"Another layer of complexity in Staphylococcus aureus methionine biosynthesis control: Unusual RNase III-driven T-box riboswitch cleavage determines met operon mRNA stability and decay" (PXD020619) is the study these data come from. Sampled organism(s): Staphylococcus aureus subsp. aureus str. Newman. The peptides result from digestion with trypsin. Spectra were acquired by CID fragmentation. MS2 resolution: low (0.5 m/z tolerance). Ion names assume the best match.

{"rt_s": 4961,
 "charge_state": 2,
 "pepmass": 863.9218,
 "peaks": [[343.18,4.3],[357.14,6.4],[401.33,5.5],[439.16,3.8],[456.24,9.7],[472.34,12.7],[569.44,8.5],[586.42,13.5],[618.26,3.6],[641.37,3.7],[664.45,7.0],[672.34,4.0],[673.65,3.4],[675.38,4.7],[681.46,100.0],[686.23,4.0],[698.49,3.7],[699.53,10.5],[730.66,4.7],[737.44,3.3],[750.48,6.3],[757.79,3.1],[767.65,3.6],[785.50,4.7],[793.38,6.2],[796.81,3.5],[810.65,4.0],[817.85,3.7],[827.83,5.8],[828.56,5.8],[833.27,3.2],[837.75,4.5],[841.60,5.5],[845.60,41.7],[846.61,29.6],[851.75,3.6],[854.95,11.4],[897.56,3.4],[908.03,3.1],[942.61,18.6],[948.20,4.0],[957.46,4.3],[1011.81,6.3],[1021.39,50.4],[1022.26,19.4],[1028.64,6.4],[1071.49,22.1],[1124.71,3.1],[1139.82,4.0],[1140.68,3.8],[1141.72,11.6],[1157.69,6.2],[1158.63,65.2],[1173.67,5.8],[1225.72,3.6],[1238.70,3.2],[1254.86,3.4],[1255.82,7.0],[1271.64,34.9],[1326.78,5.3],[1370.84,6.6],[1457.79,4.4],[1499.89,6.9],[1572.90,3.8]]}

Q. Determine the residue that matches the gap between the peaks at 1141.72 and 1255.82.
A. Taking the difference yields 114.10, in agreement with asparagine (N), residue mass 114.04.

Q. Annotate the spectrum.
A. {"401.33": "y3 +MDK[Label:13C(6)15N(2)]", "472.34": "y4 +A", "586.42": "y5 +N", "699.53": "y6 +L", "828.56": "y7 +E", "942.61": "y8 +N", "1071.49": "y9 +E", "1158.63": "y10 +S", "1271.64": "y11 +L", "1370.84": "y12 +V", "1499.89": "y13 +E", "750.48": "y13^2", "456.24": "b4", "569.44": "b5 +L", "785.50": "b7 +SE", "1028.64": "b9 +NE", "1141.72": "b10 +L", "1255.82": "b11 +N", "1326.78": "b12 +A", "1457.79": "b13 +M", "1572.90": "b14 +D", "681.46": "y6-H2O", "767.65": "b7-H2O", "1124.71": "b10-NH3", "1238.70": "b11-NH3", "854.95": "prec-H2O^2"}

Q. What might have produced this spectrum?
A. INEVLSENELNAMDK[Label:13C(6)15N(2)]
Posterior probability: 99%

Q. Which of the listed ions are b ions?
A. b4, b5, b7, b9, b10, b11, b12, b13 and b14.

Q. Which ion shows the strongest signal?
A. Ion y6-H2O is the peak at m/z 681.46: the last 6 residues (LNAMDK), charge 1+ after loss of water.

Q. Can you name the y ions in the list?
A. y3, y4, y5, y6, y7, y8, y9, y10, y11, y12 and y13.